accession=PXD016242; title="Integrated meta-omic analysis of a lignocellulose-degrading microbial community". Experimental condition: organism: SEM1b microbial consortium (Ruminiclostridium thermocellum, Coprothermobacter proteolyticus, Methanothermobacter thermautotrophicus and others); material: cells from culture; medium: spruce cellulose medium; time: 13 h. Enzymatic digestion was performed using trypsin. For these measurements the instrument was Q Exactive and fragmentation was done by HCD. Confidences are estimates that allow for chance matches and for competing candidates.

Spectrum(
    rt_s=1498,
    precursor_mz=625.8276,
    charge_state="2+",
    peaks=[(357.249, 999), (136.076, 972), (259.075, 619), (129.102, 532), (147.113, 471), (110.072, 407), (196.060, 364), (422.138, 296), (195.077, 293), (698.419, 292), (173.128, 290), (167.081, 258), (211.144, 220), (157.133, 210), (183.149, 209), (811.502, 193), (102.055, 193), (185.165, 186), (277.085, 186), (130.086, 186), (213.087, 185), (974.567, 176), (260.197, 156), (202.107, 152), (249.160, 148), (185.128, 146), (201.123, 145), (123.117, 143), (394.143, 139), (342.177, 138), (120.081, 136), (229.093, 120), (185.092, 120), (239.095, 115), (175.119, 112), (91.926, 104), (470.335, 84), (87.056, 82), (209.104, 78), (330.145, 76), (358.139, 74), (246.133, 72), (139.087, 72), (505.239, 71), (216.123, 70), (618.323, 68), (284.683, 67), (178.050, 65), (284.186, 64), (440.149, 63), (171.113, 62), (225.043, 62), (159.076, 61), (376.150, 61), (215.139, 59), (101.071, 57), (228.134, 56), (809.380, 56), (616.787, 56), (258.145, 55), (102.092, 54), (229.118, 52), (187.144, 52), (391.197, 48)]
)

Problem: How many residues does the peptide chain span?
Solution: 10 residues.

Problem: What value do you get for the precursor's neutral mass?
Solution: Take the m/z, subtract 1.00728, multiply what remains by 2, and you get 1249.641 Da.

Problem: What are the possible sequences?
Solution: EM[Oxidation]YLNNIPLK 0.99

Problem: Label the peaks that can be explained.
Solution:
* 87.056 = immonium N
* 102.055 = a1
* 129.102 = y1-H2O
* 130.086 = y1-NH3
* 136.076 = immonium Y
* 147.113 = y1
* 183.149 = internal IP-CO
* 211.144 = internal IP
* 213.087 = b2-CH4SO
* 228.134 = internal LN
* 229.093 = internal NN
* 259.075 = b2-H2O
* 260.197 = y2
* 277.085 = b2
* 342.177 = internal LNN
* 357.249 = y3
* 376.150 = b3-CH4SO
* 391.197 = internal YLN
* 422.138 = b3-H2O
* 440.149 = b3
* 470.335 = y4
* 505.239 = internal YLNN
* 698.419 = y6
* 811.502 = y7
* 974.567 = y8